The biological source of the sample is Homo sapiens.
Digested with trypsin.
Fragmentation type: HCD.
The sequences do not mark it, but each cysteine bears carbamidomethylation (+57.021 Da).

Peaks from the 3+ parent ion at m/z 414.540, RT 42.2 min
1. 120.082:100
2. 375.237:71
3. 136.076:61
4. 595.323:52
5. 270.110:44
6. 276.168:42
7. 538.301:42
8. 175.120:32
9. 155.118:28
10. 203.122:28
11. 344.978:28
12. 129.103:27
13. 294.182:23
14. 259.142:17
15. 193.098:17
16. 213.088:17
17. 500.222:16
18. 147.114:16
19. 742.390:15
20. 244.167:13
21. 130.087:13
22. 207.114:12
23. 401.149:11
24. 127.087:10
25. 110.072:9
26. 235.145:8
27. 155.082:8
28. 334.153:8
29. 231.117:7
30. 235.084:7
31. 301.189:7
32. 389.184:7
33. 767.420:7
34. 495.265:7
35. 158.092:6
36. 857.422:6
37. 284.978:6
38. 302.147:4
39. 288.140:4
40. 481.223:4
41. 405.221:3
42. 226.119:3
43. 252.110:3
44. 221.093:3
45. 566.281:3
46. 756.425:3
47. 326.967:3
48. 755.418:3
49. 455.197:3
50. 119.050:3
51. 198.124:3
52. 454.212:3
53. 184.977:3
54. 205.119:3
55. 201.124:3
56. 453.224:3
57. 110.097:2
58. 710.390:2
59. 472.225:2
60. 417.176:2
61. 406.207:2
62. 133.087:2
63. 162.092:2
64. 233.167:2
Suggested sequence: VMGPDFGYVTR 99%
Mods: none
Calculated mass: 1240.5910 Da
Matched intensity: 68%
Backbone bonds with an ion: 9 of 10
Source protein: Protein-arginine deiminase type-4 (PADI4, Q9UM07)
Residues the ladder does not order: V1-M2
Fragment annotation: {"F immonium": 120.08, "internal-GP-CO": 127.09, "Y immonium": 136.08, "internal-GP": 155.08, "y1-NH3": 158.09, "y1": 175.12, "internal-GY-CO": 193.10, "internal-VT": 201.12, "a2": 203.12, "internal-PD": 213.09, "internal-GY": 221.09, "b2": 231.12, "y2-NH3": 259.14, "internal-GPD": 270.11, "y2": 276.17, "b3": 288.14, "y3": 375.24, "internal-MGPD": 401.15, "internal-GPDF": 417.18, "a5": 472.23, "b5": 500.22, "y4": 538.30, "y5": 595.32, "y6": 742.39, "y7": 857.42}